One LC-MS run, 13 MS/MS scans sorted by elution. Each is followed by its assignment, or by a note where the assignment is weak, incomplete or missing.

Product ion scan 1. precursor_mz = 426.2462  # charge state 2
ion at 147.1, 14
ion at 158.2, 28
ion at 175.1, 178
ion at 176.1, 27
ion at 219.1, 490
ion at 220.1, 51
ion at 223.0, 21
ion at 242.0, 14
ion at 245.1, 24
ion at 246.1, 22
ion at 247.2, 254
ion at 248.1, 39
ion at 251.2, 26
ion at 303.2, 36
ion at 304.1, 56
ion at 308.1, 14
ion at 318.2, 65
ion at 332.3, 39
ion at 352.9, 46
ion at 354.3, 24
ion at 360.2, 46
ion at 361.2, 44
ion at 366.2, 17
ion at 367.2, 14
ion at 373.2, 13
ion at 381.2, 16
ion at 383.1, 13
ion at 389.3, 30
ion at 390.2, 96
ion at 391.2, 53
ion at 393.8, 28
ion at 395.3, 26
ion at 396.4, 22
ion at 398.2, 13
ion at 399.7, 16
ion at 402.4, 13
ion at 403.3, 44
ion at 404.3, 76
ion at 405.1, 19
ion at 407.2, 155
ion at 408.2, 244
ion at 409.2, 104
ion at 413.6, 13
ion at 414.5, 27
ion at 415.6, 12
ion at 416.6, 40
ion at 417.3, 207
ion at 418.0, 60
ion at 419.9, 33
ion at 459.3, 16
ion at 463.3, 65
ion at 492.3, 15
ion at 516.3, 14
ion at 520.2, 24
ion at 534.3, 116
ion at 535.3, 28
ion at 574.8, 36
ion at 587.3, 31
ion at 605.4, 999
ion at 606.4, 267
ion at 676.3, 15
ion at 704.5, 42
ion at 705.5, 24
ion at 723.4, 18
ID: FVAAMGKK (high)
Modified residues: none
Precursor mass error: +5.1 ppm
Stretches of unproven order: G6-K8
Peak identities:
y6 605.4
a2 219.1
y6 isotope 606.4
b2 247.2
p-H2O++ 417.3
y5 534.3
b3 318.2
y4 463.3
y7 704.5
y3 332.3
y6++ 303.2
y6-H2O 587.3
b4 389.3
y5 isotope 535.3
b5 520.2

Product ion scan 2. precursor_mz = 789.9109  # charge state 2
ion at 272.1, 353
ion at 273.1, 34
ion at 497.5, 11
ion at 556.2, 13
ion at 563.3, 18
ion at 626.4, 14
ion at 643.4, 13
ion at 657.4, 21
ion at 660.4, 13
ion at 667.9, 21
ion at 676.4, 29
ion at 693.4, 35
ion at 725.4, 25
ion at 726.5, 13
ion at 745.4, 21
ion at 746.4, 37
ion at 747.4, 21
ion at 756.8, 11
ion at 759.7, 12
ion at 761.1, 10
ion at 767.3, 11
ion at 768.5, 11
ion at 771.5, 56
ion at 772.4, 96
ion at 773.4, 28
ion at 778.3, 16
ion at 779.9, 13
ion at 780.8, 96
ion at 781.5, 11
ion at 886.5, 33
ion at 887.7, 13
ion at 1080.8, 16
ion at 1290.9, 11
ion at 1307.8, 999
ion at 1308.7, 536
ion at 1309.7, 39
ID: INPPRDSQGVQDPR (medium)
Peak identities:
b12 1307.8
b12 isotope 1308.7
y2 272.1
p-H2O++ 780.8
b6 693.4
y8 886.5
b6-NH3 676.4
y8 isotope 887.7

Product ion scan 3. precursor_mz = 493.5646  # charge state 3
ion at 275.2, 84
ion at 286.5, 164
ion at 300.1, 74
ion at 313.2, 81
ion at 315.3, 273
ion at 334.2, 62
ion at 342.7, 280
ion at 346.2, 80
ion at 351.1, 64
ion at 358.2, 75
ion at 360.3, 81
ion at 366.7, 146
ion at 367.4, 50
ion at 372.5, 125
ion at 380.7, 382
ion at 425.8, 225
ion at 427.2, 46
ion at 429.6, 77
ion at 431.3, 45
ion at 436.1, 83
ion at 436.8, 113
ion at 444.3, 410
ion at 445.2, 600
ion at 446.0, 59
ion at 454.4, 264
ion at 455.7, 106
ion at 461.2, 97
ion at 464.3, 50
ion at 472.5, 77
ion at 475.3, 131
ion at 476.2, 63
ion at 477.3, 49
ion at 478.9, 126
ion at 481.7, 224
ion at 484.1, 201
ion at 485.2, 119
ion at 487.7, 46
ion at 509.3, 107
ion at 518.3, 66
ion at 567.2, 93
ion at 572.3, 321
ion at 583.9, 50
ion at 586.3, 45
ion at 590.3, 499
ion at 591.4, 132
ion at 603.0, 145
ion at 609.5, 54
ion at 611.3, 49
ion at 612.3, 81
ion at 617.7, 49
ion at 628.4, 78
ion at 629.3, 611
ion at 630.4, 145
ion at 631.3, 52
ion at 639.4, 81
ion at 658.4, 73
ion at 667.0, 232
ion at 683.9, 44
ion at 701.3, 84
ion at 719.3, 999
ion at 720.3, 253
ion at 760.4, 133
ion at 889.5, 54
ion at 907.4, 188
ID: RGVMQGMEDEAGAK (high)
Modified residues: none
Precursor mass error: +4.5 ppm
Stretches of unproven order: R1-V3, G12-A13
Peak identities:
y7 719.3
b6 629.3
b8++ 445.2
y6 590.3
b4 444.3
b7++ 380.7
b5 572.3
b6++ 315.3
y9++ 454.4
y7 isotope 720.3
b13++ 667.0
y8++ 425.8
y9 907.4
b6 isotope 630.4
b11++ 603.0
b7 760.4
y6 isotope 591.4
y5 475.3
b10++ 567.2
y3 275.2
y7-H2O 701.3
y7++ 360.3
b6-NH3 612.3
b3 313.2
y4 346.2
y10++ 518.3
b8 889.5
y11++ 583.9
b6-H2O 611.3
b4-NH3 427.2

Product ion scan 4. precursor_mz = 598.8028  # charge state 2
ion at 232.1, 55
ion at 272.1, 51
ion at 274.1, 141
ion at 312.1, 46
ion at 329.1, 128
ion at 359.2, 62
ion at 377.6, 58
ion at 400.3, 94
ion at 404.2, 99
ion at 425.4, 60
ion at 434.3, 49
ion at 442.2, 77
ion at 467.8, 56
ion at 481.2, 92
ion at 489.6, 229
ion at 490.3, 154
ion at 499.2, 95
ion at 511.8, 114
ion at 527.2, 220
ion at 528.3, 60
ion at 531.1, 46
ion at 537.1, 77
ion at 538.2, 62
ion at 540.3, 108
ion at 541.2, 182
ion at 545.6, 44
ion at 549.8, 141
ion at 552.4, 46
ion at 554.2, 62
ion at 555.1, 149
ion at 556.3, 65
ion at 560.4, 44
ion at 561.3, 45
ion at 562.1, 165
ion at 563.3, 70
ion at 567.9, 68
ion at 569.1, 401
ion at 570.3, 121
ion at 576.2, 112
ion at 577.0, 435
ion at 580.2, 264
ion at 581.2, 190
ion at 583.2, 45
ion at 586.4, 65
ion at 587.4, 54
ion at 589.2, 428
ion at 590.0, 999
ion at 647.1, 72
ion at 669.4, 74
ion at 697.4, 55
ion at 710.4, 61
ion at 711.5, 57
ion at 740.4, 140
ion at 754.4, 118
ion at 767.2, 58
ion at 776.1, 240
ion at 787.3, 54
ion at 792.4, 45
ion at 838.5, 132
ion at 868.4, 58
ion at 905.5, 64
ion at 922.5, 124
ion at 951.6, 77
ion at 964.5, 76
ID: NMIGAFYQPR (high)
Modified residues: none
Precursor mass error: +8.5 ppm
Stretches of unproven order: N1-M2, G4-A5, F6-Y7, P9-R10
Peak identities:
p-H2O++ 590.0
y7 838.5
y3 400.3
y8 951.6
b3 359.2
y5 710.4
y2 272.1

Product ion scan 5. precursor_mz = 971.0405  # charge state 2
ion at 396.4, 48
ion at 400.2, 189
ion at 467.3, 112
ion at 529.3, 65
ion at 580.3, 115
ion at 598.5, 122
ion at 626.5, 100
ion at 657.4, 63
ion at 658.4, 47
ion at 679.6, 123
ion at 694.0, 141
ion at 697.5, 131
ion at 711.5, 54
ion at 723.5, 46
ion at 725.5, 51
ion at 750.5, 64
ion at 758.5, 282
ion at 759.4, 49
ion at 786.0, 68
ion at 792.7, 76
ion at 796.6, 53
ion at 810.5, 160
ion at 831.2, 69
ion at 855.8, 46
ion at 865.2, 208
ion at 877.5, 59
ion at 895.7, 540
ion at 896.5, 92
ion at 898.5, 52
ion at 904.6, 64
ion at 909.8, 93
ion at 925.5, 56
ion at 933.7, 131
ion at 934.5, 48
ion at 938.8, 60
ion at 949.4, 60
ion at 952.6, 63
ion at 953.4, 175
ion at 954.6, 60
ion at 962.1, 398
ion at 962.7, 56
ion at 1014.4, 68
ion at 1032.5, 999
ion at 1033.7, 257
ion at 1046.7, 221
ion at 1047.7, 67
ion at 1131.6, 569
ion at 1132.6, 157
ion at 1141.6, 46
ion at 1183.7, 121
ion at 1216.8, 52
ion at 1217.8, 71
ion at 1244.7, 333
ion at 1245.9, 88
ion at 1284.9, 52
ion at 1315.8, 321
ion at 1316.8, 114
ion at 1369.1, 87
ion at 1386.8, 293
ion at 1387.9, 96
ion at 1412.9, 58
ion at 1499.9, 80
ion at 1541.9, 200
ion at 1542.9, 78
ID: LVSAALAALVHHTQEPARG (high)
Modified residues: none
Precursor mass error: +3.7 ppm
Stretches of unproven order: L1-V2, S3-A4, P16-R18
Peak identities:
y9 1032.5
y10 1131.6
y8 895.7
p-H2O++ 962.1
y11 1244.7
y12 1315.8
y13 1386.8
y7 758.5
y9 isotope 1033.7
b11 1046.7
y17++ 865.2
b15 1541.9
y4 400.2
b9 810.5
y10 isotope 1132.6
y13++ 694.0
b8 697.5
b18++ 933.7
b8-H2O 679.6
a7 598.5
b12 1183.7
y12 isotope 1316.8
b7 626.5
y13 isotope 1387.9
y8 isotope 896.5
y11 isotope 1245.9
y14 1499.9
b15 isotope 1542.9
b9-H2O 792.7
y15++ 786.0
b11 isotope 1047.7
y5 529.3
y14++ 750.5
y6 657.4
y8-H2O 877.5
b14 1412.9
b13 1284.9
y7 isotope 759.4

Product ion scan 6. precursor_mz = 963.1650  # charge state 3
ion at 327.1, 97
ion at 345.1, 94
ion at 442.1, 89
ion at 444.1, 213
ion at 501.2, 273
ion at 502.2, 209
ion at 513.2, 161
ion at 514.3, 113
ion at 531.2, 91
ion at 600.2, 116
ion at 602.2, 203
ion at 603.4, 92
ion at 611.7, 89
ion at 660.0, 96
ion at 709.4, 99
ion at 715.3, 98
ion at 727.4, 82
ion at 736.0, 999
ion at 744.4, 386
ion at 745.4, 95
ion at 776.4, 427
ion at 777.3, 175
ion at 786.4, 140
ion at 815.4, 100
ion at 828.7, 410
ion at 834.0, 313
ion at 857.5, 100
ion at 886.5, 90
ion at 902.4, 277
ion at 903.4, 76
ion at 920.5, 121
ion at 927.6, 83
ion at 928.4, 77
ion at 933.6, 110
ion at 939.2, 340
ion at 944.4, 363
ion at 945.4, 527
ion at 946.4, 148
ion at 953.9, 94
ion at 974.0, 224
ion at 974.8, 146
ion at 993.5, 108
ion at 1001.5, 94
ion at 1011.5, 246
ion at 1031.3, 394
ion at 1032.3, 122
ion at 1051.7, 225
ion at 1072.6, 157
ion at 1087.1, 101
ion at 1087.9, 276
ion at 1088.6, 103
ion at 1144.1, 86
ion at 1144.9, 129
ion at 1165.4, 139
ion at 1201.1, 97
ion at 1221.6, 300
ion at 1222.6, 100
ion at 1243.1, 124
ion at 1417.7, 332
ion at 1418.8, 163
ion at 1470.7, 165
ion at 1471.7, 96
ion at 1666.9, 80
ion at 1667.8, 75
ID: SGTELARAPQPLPVPQEDVSAPAAGSWR (high)
Modified residues: none
Precursor mass error: +3.7 ppm
Stretches of unproven order: S1-L5, P11-L12, P15-E17, P22-R28
Peak identities:
y14++ 736.0
y7 744.4
b18++ 944.4
y18++ 939.2
b14 1417.7
y16++ 834.0
b12 1221.6
y9 902.4
b10 1011.5
y20++ 1051.7
y14 1470.7
b14 isotope 1418.8
b21++ 1072.6
b8 786.4
y22++ 1165.4
b19++ or b10-H2O 993.5
y21++ 1087.1
y8 815.4
b12 isotope 1222.6
b14++ 709.4
b7 715.3
y23++ 1201.1
y14 isotope 1471.7
b13++ 660.0
y7 isotope 745.4
y10 1001.5
b17++ 886.5
b9++ 442.1
y16 1666.9
y9 isotope 903.4
y16 isotope 1667.8

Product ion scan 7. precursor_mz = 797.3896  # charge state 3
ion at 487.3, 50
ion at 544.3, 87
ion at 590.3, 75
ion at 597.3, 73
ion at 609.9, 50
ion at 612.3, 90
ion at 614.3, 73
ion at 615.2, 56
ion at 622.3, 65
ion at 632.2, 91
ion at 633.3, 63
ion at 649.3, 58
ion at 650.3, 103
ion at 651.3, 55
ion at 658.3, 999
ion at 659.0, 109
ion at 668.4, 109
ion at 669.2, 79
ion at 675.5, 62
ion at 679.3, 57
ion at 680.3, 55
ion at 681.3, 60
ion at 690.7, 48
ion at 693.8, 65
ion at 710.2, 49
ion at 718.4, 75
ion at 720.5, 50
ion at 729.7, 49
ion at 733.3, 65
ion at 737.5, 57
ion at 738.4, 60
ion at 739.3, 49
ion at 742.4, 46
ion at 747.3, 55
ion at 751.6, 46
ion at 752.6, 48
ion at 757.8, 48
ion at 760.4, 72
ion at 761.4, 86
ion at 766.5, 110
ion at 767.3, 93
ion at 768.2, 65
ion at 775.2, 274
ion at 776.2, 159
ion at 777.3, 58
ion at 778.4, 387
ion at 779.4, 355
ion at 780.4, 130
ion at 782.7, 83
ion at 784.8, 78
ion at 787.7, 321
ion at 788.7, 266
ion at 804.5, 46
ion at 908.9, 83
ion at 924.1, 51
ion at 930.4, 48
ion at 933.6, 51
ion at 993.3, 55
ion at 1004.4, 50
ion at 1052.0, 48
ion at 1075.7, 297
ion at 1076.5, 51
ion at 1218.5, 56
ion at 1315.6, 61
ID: ASKGPGVEFMAPPGMEEMGAQLR (fairly high)
Modified residues: none
Precursor mass error: +10.1 ppm
Stretches of unproven order: A1-V7, E8-M10, P13-M15, A20-Q21, L22-R23
Peak identities:
y12++ 658.3
b11 1075.7
y5 544.3
b7 597.3
y6 675.5
y12 1315.6
y11 1218.5
b11 isotope 1076.5
b18++ 924.1
y8 933.6
y4 487.3
b10 1004.4
y11++ 609.9
b21++ 1052.0
y7 804.5

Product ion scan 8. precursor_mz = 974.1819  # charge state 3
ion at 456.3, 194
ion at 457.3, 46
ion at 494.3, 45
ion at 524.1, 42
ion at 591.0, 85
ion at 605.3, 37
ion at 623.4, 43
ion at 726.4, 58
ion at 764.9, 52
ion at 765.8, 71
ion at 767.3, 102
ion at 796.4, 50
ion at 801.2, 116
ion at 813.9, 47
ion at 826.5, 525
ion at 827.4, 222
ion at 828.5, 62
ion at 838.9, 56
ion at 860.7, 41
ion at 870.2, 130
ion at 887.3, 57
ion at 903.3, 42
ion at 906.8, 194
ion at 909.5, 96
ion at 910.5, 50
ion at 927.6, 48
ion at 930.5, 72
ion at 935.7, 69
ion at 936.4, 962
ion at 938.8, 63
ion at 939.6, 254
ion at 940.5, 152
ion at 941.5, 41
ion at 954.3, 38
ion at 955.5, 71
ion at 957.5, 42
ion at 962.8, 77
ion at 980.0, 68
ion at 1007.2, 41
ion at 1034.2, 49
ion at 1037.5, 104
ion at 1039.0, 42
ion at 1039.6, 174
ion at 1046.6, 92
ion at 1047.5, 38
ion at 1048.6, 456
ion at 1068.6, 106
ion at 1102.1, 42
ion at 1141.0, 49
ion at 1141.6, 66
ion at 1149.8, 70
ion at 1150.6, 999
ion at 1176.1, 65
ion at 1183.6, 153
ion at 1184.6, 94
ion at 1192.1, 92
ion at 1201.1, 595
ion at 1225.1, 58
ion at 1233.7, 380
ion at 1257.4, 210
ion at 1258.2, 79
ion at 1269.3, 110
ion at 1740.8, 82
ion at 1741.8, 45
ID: DLRPMITLQDEQGQDLKLPGTDLPAR (fairly high)
Modified residues: none
Precursor mass error: +3.9 ppm
Stretches of unproven order: D1-I6, T7-Q9, E11-D15, L16-K17, P19-D22, L23-R26
Peak identities:
y8 826.5
y9 939.6
y4 456.3
b10 1183.6
b9 1068.6
b10 isotope 1184.6
y11++ 591.0
b15 1740.8
b6 726.4
y4 isotope 457.3
b15 isotope 1741.8

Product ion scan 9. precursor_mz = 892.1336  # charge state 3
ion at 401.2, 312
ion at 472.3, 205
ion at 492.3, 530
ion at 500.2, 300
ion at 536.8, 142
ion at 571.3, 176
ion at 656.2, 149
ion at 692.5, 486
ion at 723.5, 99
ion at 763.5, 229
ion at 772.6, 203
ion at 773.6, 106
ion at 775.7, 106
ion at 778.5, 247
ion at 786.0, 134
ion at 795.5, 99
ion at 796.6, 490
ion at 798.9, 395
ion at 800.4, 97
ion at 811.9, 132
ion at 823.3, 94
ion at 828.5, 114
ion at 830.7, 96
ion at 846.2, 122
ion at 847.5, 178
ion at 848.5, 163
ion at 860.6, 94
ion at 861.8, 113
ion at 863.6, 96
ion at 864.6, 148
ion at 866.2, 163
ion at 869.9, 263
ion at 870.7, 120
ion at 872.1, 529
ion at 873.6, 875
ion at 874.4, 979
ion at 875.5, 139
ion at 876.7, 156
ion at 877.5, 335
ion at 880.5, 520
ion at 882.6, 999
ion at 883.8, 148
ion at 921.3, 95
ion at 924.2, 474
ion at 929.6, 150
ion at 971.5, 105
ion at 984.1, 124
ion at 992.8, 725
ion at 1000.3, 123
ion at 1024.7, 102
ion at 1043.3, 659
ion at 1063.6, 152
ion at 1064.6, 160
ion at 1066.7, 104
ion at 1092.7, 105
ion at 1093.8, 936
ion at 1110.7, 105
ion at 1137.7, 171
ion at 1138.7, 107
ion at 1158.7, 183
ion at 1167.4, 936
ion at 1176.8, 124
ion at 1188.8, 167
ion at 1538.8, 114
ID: AGNVFTTHTPVSAGFDRFAPELLAR (fairly high)
Modified residues: none
Precursor mass error: +4.7 ppm
Stretches of unproven order: A1-V4, P10-V11, S12-D16, R17-E21, L22-R25
Peak identities:
y20++ 1093.8
y21++ 1167.4
y16++ 873.6
y18++ 992.8
y19++ 1043.3
y17++ 924.2
y21+++ 778.5
y4 472.3
b9 929.6
y9++ 536.8
b8 828.5
y14++ 775.7
a8 800.4

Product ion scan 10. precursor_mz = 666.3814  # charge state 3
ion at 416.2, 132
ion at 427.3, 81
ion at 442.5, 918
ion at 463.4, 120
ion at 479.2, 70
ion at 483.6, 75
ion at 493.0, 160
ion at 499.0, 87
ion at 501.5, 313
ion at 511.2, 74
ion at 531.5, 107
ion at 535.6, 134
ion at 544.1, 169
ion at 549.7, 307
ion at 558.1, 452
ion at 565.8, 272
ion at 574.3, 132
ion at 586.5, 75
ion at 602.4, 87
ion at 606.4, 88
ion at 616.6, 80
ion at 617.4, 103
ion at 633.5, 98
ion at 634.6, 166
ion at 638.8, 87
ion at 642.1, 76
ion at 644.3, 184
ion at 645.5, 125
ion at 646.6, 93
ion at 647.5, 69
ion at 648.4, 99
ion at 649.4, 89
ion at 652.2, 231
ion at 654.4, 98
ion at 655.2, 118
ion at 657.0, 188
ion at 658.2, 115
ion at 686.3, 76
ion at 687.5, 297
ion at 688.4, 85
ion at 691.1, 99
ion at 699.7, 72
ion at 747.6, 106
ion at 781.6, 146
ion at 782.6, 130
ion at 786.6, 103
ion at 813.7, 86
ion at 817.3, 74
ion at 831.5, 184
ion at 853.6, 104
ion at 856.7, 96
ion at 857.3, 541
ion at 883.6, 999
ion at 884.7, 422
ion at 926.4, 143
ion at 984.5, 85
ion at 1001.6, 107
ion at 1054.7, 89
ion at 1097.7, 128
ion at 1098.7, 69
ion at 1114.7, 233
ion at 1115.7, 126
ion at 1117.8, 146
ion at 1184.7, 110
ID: VLPFPEEALVASDGRRLK (medium)
Peak identities:
b8 883.6
b8++ 442.5
y10++ 558.1
b8 isotope 884.7
y9++ 501.5
y10 1114.7
y7 831.5
y3 416.2
y10 isotope 1115.7
y9 1001.6
b9++ 499.0

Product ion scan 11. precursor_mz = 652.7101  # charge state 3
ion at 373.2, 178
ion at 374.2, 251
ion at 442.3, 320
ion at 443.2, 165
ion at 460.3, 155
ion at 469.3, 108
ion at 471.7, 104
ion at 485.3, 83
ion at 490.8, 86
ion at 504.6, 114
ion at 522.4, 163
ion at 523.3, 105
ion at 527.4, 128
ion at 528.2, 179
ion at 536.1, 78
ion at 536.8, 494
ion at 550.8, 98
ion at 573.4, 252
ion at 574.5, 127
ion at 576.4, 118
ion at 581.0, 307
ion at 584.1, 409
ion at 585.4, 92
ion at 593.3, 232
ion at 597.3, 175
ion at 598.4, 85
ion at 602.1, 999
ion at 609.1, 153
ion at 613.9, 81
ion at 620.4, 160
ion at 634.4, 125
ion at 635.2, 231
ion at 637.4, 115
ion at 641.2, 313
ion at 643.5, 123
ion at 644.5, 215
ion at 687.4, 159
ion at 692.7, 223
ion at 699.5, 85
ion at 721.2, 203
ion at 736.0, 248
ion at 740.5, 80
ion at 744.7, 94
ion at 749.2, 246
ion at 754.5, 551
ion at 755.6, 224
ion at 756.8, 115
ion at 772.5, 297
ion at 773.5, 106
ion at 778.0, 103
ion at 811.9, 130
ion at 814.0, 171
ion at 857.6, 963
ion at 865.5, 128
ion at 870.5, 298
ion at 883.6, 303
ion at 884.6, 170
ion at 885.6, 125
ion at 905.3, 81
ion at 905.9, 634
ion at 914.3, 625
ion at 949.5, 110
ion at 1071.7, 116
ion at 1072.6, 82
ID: LNQIGTLTETLQAIELAK (fairly high)
Modified residues: none
Precursor mass error: +7.4 ppm
Stretches of unproven order: L1-I4, G5-L7, T8-T10, E15-A17
Peak identities:
b17++ 905.9
b11-H2O++ 584.1
y7 772.5
y5 573.4
b14++ 749.2
b13++ 692.7
y6 644.5
y4 460.3
y11++ 609.1
y5 isotope 574.5
b10 1071.7
b4 469.3
y7 isotope 773.5
y14++ 744.7
b10 isotope 1072.6
b7 740.5
b10++ 536.1

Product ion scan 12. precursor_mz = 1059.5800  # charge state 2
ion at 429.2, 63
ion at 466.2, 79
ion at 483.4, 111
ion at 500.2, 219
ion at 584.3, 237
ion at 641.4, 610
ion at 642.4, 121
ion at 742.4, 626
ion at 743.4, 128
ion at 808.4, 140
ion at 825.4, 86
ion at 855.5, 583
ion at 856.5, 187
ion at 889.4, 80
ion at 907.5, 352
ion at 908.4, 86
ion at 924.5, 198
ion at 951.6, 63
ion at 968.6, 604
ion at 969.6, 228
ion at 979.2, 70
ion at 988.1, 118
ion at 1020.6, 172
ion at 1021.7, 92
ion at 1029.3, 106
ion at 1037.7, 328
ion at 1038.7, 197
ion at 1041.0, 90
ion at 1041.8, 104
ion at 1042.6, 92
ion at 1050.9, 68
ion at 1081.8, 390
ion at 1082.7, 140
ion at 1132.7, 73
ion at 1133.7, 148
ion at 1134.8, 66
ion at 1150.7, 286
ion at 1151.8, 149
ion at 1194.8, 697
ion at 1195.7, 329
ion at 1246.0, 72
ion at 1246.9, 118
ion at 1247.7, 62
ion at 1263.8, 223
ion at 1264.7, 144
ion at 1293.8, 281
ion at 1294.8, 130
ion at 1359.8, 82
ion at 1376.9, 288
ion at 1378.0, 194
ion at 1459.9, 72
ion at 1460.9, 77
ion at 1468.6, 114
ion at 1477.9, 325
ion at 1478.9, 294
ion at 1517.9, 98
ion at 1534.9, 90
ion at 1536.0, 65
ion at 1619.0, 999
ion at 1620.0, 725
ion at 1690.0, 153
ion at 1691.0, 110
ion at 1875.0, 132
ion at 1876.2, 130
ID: ADNQAPDLVIILITGPENPK (high)
Modified residues: none
Precursor mass error: +4.1 ppm
Stretches of unproven order: A1-Q4, P6-L8, P16-N18, P19-K20
Peak identities:
y15 1619.0
y15 isotope 1620.0
y11 1194.8
y7 742.4
y6 641.4
y9 968.6
y8 855.5
y10 1081.8
b9-NH3 907.5
y11 isotope 1195.7
b10 1037.7
b14 1477.9
b14 isotope 1478.9
b13 1376.9
b11 1150.7
y12 1293.8
y5 584.3
y9 isotope 969.6
b12 1263.8
b5 500.2
b9 924.5
b10 isotope 1038.7
b13 isotope 1378.0
y8 isotope 856.5
b10-NH3 1020.6
y16 1690.0
b11 isotope 1151.8
b11-NH3 1133.7
b12 isotope 1264.7
y10 isotope 1082.7
b8-NH3 808.4
b18 1875.0
y12 isotope 1294.8
b18 isotope 1876.2
y7 isotope 743.4
y6 isotope 642.4
y16 isotope 1691.0
b15-NH3 1517.9
b10-NH3 isotope 1021.7
b15 1534.9
b9-NH3 isotope 908.4
b8 825.4
b13-NH3 1359.8
b14-NH3 1460.9
b11-H2O 1132.7
b14-H2O 1459.9
p-H2O++ 1050.9
b11-NH3 isotope 1134.8
b15 isotope 1536.0
b4 429.2
y9-NH3 951.6

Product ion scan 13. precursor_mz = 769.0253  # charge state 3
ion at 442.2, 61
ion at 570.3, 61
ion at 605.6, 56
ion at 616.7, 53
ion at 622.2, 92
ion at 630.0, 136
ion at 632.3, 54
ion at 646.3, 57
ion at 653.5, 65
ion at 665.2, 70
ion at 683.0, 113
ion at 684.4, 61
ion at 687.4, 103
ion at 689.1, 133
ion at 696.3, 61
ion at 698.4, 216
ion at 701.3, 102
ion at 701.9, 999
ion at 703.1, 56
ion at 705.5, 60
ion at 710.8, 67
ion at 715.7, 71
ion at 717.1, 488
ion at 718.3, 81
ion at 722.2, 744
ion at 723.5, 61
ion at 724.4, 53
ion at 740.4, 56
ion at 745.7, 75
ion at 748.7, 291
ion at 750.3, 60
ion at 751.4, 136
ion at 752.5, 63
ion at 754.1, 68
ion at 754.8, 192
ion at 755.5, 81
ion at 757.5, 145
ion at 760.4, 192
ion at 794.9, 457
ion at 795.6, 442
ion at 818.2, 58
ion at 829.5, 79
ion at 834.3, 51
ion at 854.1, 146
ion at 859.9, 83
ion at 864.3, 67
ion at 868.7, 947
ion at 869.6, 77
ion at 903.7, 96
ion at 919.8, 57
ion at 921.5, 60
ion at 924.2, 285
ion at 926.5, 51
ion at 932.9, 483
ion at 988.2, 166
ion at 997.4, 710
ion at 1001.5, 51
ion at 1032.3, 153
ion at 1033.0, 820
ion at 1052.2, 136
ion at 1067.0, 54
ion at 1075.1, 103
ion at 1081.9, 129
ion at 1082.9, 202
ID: AAVAEQFGSADAWHEDLMSAAK (fairly high)
Modified residues: none
Precursor mass error: +2.6 ppm
Stretches of unproven order: G8-A10, A12-W13, E15-K22
Peak identities:
y16++ 868.7
y18++ 997.4
y17++ 932.9
y15++ 794.9
y19++ 1032.3
y14-H2O++ or b8-NH3 757.5
y11++ 630.0
y20++ 1081.9
y12++ 687.4
y17+++ 622.2
y8 864.3
b5 442.2
b6 570.3
y9 1001.5

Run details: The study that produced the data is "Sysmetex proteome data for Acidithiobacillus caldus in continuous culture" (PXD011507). The sample was prepared from Acidithiobacillus caldus. Reference proteome of the acidophilic sulfur-oxidising bacterium Acidithiobacillus caldus grown axenically in continuous culture, part of a biomining project studying planktonic and biofilm cells of single and mixed acidophile cultures on chalcopyrite. Acetone-precipitated proteins dissolved in urea/thiourea, reduced with DTT, alkylated with iodoacetamide, digested with LysC then trypsin, desalted on STAGE tips; nano-LC with a 180 min gradient, Orbitrap MS/MS, positive mode, data-dependent acquisition. Sample details: strain: DSM 8584; genome: GCF_000175575.2; setting: axenic continuous culture, 38 °C; medium: Mackintosh basal salt medium with 5 mM potassium tetrathionate, pH 2.0. Digestion of the proteins employed trypsin. For these measurements the instrument was LTQ Orbitrap Elite and fragmentation was done by CID. Fragments were measured at unit resolution, so match them within 0.5 m/z.